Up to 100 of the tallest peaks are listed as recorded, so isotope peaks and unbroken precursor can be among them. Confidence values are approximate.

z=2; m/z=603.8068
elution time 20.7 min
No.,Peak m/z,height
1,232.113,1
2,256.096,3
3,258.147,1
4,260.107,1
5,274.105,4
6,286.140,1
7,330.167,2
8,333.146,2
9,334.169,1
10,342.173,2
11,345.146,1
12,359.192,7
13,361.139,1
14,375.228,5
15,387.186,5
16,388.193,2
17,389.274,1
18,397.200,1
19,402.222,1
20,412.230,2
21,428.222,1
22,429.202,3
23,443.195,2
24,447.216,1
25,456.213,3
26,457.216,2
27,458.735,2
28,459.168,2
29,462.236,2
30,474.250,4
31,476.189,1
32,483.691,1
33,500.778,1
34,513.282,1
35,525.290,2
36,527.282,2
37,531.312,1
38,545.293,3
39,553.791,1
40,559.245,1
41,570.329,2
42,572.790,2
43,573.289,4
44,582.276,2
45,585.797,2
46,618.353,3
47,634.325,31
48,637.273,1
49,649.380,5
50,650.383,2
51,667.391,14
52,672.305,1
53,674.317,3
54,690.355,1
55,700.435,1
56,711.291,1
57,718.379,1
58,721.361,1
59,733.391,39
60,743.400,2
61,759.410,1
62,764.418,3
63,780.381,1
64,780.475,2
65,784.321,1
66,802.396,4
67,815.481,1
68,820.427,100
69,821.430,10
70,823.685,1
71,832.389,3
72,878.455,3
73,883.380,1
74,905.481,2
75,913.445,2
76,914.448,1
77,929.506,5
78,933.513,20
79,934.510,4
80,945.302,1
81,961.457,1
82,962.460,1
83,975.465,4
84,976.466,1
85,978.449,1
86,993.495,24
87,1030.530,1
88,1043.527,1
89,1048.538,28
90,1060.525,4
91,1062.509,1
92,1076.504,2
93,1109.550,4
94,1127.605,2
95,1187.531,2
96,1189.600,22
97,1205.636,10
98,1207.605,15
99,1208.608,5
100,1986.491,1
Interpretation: GTDLSVC(cam)VVEK 99%
Modifications: carbamidomethylation on C7
Monoisotopic mass: 1205.5962 Da
Precursor error: +2.4 ppm
Explained intensity: 57%
Backbone bonds with an ion: 6 of 10
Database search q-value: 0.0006
Observed mass: 1205.599 Da
Residues whose order the peaks leave open: G1-T2, C7-V8, V9-K11
Peaks accounted for:
232.113	internal VC(cam)-CO
256.096	b3-H2O
258.147	y2-H2O
260.107	internal VC(cam)
274.105	b3
330.167	internal TDL
359.192	a4
375.228	y3
387.186	b4
388.193	b4 isotope
456.213	b5-H2O
545.293	a6
573.289	b6
634.325	y5
733.391	y6
820.427	y7
821.430	y7 isotope
832.389	b8
913.445	b9-H2O
914.448	b9-H2O isotope
933.513	y8
934.510	y8 isotope
1030.530	y9-H2O
1048.538	y9

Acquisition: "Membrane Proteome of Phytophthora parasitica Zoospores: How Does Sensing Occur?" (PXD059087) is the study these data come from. Biological source: Phytophthora nicotianae. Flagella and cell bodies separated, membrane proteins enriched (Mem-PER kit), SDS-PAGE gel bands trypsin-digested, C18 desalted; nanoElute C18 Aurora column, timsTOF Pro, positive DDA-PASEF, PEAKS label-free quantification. The sample: material: zoospore flagella membrane fraction; time: zoospore stage; medium: V8 liquid medium, then 2% water agar for 7 days, zoospores released in water; extract: membrane-enriched (Mem-PER), SDS-PAGE gel band in-gel tryptic digest. Proteolysis was carried out with trypsin. The spectra were recorded on timsTOF Pro.